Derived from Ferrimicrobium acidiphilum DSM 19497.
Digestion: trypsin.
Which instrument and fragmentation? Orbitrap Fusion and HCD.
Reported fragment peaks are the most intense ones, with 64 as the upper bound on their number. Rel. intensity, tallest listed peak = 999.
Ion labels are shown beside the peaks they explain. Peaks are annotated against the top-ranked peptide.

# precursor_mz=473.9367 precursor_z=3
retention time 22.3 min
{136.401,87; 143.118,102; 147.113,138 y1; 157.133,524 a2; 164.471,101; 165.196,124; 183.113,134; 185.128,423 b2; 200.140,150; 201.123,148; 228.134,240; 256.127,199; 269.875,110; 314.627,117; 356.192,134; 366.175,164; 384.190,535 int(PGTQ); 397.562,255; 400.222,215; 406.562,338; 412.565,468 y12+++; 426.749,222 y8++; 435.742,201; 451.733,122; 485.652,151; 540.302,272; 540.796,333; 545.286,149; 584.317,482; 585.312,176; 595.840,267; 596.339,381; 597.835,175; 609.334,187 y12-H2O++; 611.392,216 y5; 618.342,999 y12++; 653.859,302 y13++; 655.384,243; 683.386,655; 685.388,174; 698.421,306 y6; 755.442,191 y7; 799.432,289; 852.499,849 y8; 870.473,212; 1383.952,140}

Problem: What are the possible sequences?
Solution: IAPGTQPGSTLHIK (0.99)